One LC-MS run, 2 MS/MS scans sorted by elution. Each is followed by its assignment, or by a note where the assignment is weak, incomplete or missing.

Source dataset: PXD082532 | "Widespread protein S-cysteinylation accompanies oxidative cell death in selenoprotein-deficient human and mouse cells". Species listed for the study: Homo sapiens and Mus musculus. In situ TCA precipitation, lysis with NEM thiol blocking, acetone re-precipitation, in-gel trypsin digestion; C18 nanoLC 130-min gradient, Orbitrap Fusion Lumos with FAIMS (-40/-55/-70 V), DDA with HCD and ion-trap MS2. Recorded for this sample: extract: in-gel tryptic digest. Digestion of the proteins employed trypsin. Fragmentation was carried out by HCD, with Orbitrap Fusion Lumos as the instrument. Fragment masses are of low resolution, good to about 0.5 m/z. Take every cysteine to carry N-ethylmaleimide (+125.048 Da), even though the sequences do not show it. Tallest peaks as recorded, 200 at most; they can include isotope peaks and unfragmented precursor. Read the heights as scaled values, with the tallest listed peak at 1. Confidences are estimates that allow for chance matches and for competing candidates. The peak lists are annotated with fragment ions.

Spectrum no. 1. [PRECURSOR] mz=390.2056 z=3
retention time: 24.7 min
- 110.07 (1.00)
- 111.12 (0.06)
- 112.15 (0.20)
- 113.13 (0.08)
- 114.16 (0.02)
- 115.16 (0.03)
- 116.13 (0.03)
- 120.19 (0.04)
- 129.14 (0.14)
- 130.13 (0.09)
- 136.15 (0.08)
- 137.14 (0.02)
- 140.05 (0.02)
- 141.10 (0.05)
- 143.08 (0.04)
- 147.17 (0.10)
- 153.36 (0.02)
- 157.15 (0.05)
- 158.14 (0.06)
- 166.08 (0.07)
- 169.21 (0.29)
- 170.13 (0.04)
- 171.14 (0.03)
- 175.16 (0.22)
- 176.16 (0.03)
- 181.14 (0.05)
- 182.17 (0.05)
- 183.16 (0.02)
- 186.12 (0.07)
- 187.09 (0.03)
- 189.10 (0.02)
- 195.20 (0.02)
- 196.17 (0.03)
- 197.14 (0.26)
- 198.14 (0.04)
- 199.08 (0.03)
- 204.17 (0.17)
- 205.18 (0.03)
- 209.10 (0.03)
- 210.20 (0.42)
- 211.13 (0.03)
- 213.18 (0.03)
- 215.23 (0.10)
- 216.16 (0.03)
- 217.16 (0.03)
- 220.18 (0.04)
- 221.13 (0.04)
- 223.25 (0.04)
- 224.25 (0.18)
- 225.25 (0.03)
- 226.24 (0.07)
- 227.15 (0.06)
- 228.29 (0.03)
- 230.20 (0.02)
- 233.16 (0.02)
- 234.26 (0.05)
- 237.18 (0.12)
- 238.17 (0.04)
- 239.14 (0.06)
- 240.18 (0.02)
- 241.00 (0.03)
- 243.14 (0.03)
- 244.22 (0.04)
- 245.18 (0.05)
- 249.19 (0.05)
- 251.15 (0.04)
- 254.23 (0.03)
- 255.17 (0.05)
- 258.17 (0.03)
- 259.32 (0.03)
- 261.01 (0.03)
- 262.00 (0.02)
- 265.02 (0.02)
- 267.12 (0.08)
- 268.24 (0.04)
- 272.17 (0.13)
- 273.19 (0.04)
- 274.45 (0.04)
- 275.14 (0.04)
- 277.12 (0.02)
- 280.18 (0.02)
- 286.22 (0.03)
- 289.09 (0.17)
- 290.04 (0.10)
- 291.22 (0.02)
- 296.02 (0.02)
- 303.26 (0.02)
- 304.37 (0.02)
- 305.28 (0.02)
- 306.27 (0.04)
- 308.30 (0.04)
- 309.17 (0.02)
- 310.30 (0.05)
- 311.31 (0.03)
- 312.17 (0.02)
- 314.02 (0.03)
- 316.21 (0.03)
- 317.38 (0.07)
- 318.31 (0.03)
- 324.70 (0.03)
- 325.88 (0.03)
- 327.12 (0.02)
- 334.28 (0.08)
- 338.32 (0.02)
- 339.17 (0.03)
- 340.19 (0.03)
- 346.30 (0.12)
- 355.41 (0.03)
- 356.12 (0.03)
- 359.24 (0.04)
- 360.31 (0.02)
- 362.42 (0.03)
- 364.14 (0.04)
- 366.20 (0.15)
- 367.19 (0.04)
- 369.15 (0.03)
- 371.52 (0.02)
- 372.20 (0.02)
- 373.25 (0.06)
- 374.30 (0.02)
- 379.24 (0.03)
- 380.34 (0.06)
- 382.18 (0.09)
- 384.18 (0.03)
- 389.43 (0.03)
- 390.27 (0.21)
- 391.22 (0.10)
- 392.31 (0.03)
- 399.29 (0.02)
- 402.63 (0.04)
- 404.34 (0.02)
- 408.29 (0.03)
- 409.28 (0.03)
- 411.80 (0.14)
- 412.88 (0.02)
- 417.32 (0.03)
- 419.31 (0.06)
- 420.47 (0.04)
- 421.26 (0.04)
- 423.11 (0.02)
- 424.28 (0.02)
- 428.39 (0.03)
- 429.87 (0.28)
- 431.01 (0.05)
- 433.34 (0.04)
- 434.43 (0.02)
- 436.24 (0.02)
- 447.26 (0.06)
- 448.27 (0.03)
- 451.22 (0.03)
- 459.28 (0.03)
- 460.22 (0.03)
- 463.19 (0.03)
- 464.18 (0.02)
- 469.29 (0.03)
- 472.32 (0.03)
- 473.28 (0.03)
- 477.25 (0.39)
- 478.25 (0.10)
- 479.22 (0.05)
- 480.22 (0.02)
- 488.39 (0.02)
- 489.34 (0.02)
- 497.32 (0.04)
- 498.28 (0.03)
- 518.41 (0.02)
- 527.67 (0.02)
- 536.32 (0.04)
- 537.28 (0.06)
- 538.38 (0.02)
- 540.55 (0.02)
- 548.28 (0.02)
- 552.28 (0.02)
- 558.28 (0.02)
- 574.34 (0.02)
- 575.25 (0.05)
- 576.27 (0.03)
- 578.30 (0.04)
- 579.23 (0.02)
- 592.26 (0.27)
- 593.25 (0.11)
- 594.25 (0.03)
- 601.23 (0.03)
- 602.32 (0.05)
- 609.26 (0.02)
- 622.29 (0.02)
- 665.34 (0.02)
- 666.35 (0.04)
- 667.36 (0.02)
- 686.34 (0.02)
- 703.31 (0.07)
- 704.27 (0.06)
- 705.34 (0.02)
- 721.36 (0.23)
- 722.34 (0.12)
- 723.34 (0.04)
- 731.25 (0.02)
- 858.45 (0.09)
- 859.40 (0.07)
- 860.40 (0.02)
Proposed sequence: no peptide assigned

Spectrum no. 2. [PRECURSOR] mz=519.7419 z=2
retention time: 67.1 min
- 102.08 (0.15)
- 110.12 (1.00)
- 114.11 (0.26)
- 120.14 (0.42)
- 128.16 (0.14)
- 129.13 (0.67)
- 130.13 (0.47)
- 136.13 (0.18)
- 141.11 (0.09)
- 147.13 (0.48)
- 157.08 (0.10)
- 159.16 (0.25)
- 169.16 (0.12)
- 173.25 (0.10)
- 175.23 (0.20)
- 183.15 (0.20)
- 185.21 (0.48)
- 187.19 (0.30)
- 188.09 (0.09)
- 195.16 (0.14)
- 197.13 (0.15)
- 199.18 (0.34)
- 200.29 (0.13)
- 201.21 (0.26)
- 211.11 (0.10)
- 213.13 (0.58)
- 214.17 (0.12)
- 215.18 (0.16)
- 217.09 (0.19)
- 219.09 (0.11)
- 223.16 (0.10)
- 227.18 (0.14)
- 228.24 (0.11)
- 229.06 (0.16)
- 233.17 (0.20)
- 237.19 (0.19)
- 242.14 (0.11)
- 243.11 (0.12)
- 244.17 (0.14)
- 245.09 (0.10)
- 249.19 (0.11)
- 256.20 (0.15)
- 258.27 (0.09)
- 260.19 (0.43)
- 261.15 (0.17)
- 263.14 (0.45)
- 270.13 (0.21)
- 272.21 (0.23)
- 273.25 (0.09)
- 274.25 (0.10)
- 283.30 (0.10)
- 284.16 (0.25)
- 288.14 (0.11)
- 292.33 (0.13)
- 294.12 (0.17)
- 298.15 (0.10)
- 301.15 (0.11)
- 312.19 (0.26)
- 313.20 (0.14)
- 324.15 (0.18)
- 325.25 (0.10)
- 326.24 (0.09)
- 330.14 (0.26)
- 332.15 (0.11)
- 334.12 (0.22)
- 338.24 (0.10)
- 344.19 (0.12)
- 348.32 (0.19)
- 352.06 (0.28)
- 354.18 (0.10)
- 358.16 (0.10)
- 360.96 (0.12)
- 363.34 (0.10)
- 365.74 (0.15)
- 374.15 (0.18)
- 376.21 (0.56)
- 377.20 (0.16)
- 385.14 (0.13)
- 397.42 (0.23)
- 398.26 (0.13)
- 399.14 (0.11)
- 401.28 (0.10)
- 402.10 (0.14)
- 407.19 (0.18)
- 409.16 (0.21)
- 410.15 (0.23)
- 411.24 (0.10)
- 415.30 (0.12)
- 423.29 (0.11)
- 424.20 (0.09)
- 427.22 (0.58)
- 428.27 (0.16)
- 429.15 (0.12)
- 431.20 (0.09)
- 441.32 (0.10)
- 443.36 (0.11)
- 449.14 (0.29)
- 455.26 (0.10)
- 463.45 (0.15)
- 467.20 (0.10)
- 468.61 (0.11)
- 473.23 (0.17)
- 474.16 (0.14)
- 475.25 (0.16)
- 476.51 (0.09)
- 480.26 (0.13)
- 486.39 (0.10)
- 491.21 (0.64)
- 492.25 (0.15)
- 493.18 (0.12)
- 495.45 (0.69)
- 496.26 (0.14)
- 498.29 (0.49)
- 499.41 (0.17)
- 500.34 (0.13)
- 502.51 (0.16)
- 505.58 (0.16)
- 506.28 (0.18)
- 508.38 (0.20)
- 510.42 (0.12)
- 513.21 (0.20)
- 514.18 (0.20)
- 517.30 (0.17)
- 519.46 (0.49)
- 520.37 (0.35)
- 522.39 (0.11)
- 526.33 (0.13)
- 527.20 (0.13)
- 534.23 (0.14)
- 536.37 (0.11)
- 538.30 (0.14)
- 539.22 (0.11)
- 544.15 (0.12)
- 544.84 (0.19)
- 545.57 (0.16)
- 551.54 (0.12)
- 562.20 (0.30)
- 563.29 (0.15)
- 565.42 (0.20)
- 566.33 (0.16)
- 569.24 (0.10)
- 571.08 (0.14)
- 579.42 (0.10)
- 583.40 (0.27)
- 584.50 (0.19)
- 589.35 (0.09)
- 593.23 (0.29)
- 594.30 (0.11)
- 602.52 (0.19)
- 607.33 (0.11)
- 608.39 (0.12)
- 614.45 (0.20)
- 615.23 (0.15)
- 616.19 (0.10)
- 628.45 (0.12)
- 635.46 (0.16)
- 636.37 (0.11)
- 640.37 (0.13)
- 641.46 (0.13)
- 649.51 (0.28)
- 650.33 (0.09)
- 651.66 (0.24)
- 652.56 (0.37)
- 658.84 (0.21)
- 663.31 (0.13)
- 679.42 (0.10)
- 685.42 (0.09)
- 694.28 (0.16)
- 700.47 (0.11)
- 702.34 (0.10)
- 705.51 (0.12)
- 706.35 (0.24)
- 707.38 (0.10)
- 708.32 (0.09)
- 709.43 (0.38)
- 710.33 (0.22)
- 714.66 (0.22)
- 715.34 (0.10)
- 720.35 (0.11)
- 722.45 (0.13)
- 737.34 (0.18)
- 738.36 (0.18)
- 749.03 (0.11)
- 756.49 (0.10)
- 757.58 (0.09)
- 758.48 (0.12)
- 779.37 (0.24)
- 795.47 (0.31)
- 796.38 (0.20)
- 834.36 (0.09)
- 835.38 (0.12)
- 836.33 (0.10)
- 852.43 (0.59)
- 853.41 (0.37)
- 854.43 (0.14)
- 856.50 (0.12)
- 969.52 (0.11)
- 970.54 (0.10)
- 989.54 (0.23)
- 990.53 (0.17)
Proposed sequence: not identified